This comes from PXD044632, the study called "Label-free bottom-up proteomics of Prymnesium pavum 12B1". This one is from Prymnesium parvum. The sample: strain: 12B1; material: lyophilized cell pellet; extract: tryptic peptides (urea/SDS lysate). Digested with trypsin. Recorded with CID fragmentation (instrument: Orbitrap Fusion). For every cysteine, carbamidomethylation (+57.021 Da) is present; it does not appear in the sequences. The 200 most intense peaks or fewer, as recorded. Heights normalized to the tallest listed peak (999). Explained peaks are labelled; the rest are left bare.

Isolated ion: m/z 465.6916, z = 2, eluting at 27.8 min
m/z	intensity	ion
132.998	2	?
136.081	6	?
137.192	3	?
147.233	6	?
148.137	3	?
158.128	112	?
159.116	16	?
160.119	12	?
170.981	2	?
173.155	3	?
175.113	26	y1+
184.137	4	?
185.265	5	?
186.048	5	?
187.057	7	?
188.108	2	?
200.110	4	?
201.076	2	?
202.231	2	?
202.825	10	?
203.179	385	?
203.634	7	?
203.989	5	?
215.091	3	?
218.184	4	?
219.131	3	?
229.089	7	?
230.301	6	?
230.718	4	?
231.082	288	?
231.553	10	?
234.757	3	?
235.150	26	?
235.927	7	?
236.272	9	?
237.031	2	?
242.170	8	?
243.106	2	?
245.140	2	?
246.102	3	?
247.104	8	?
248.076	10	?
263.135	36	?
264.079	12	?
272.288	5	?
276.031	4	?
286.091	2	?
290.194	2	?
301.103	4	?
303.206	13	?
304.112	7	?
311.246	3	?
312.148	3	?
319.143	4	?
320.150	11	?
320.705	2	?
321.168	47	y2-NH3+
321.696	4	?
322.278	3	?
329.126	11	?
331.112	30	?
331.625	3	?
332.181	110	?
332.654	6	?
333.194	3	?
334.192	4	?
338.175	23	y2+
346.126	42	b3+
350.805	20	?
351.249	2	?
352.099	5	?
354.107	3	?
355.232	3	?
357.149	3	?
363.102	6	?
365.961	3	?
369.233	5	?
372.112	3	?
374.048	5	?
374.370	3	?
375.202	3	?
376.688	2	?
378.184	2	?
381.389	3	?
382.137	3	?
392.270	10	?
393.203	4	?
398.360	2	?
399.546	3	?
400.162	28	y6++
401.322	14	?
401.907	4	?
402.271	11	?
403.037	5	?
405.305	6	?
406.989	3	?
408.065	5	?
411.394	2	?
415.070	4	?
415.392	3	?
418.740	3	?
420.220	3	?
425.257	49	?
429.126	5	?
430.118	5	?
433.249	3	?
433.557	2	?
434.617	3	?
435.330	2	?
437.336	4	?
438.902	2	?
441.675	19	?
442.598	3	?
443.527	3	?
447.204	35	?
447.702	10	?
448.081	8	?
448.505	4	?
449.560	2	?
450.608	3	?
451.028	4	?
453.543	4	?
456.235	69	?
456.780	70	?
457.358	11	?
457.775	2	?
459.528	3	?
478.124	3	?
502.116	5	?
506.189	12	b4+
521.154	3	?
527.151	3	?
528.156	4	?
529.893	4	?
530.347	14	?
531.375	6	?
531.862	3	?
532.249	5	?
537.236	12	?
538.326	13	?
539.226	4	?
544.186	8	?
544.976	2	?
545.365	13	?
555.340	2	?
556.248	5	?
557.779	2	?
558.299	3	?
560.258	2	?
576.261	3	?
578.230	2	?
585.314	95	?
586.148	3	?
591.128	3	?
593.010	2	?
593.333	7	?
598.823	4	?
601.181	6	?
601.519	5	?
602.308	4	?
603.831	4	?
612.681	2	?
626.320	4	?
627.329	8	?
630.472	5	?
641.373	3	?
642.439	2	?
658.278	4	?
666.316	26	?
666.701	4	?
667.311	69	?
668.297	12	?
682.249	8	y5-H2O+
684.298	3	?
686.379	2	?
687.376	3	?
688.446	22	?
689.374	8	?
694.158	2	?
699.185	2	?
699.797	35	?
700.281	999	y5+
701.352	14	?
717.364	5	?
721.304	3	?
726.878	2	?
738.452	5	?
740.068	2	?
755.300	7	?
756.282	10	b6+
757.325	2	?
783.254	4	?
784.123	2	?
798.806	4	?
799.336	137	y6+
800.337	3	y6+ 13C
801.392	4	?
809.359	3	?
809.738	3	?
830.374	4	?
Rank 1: MVDCSYR [0.99]
PTMs: only the fixed ones
Formula: C37H59N11O13S2
Calculated mass: 929.3735 Da
Backbone bonds with an ion: 6 of 6
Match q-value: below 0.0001
Species: Prymnesium parvum
Observed mass: 929.369 Da